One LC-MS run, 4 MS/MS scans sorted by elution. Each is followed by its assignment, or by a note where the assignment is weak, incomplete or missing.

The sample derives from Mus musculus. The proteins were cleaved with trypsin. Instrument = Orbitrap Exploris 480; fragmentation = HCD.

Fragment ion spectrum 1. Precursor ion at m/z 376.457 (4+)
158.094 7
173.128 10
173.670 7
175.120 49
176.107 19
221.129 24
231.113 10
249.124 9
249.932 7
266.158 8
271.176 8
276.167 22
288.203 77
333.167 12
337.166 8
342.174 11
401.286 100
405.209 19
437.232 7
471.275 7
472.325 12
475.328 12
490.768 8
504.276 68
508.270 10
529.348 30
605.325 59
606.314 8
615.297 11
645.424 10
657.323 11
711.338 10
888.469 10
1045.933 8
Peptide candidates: unassigned

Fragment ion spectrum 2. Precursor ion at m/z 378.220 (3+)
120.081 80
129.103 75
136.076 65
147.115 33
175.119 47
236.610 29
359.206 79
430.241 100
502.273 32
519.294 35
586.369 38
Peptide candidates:
1. KLYNIAAPSR (confidence 90%)
Modified residues: none
Chemical formula: C51H85N15O14
Theoretical neutral mass: 1131.6400 Da
Matched intensity: 58%
Protein's organism: Mus musculus
Annotated peaks: 430.241 y4 | 359.206 y3 | 136.076 imm. Y | 175.119 y1 | 519.294 b4 | 502.273 b4-NH3

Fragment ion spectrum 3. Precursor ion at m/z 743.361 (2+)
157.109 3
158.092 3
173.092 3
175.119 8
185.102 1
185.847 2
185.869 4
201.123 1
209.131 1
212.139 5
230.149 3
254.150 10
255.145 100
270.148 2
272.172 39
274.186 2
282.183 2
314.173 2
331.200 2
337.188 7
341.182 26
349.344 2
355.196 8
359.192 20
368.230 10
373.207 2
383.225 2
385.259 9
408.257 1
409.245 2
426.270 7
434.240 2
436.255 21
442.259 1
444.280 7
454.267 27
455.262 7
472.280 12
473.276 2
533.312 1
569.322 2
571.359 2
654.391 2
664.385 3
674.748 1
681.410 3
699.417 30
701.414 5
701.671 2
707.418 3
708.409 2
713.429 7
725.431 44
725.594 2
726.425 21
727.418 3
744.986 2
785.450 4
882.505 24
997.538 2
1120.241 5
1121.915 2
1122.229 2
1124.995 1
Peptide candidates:
1. ASNSEDPPSVVEVR (confidence 50%)
Annotated peaks: 882.505 y8 | 175.119 y1 | 785.450 y7 | 157.109 y1-H2O | 158.092 y1-NH3 | 997.538 y9 | 274.186 y2

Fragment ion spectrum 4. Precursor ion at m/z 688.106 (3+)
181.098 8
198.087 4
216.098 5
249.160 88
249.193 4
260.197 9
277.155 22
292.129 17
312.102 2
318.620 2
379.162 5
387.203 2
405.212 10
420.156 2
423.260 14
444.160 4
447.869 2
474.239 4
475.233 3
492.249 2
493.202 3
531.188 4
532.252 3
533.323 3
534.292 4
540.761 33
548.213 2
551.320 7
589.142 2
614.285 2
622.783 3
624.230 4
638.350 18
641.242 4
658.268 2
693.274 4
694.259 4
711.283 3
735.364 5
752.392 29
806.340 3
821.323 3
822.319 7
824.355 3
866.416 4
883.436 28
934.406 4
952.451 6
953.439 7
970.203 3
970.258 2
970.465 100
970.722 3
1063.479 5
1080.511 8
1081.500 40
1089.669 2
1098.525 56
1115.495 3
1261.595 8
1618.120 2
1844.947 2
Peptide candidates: unidentified